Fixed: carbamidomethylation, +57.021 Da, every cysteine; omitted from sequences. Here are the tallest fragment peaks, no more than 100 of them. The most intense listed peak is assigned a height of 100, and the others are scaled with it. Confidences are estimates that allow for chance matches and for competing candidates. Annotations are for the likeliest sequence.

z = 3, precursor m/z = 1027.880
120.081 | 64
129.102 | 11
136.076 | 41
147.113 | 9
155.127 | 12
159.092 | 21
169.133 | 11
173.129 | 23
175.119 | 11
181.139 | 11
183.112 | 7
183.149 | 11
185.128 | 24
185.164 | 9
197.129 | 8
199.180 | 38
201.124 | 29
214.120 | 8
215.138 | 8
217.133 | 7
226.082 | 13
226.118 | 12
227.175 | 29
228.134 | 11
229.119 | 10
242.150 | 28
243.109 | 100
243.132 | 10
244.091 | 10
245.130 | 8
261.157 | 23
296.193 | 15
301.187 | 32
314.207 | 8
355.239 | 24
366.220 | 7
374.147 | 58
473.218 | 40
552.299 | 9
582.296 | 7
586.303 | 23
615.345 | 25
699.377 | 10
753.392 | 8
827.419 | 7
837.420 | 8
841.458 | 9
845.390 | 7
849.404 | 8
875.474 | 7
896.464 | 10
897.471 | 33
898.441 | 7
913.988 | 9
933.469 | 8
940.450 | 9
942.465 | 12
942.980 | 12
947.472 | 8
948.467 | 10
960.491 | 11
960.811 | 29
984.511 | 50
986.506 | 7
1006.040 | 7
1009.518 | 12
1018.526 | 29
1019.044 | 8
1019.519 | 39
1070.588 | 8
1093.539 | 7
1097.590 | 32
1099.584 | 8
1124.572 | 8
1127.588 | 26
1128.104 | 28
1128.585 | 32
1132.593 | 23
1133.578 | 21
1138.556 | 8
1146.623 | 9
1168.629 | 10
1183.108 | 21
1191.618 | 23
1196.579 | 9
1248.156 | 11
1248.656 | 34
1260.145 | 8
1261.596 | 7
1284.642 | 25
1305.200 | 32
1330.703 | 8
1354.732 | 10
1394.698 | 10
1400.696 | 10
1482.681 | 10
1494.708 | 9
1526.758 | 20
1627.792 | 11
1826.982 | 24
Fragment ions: 147.11 [y1+ +K] | 301.19 [y3+ +PG] | 948.47 [y10+] | 1019.52 [y11+ +A] | 1132.59 [y12+ +L] | 1826.98 [y18+] | 913.99 [y18++] | 1006.04 [y20++ +AL] | 1070.59 [y21++ +E] | 1127.59 [y23++ +GG] | 1191.62 [y24++ +Q] | 1248.16 [y25++ +L] | 243.11 [b2+ +NQ] | 374.15 [b3+ +M] | 473.22 [b4+ +V] | 586.30 [b5+ +L] | 699.38 [b6+ +L] | 129.10 [y1-H2O+] | 1183.11 [y24-NH3++] | 226.08 [b2-NH3+] | 1260.15 [b25-NH3++] | 244.09 [int GGE] | 582.30 [int PFSHL] | 120.08 [immonium F] | 1248.66 [y25++ 13C]
Best hit: NQMVLLQGGEALPFSHLILATGSTGPFPGK with an M+1 precursor
Conf.: 45%
Competing matches: NQMVLLQ(deam)GGEALPFSHLILATGSTGPFPGK [40%]
Source protein: Ferroptosis suppressor protein 1 (AIFM2, Q9BRQ8)
Residues: 89-118
Species: Homo sapiens
Observed mass: 3080.618 Da (M+1 peak)

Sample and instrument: Sample from Homo sapiens. Sample conditions: material: cells. The proteins had been digested by trypsin. Fragmentation mode: HCD.